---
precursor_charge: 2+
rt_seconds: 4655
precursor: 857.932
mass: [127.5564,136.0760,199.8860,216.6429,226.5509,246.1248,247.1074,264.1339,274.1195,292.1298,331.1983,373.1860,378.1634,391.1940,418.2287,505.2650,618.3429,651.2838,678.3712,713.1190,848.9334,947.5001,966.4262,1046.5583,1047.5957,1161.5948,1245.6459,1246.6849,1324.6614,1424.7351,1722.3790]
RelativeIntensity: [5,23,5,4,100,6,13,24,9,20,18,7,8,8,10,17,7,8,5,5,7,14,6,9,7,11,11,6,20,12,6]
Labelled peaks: 331.1983 -> y(3) +PSK, 418.2287 -> y(4) +S, 505.2650 -> y(5) +S, 618.3429 -> y(6) +I, 947.5001 -> y(9) +TDL, 1046.5583 -> y(10) +V, 1161.5948 -> y(11) +D, 1324.6614 -> y(12) +Y, 292.1298 -> b(2) +QY, 391.1940 -> b(3) +V, 274.1195 -> b(2)-H2O, 373.1860 -> b(3)-H2O, 651.2838 -> b(5)-H2O, 966.4262 -> b(8)-H2O, 264.1339 -> a(2), 848.9334 -> precursor-H2O++, 378.1634 -> internal VYD, 136.0760 -> Imm-Y
Call: QYVYDVTDLISSPSK, probability 0.99
Modified residues: none
Elemental formula: C77H119N17O27
Matched intensity: 55%
Protein: Beta-mannosidase A (FOMPIDRAFT_63334, S8F5T1)
Residues: 118-132
Measured neutral mass: 1713.849 Da

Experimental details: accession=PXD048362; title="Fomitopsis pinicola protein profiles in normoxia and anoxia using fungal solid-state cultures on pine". The biological source of the sample is Fomitopsis pinicola. Enzyme used for proteolysis: trypsin. The mass spectrometer was Orbitrap Exploris 480.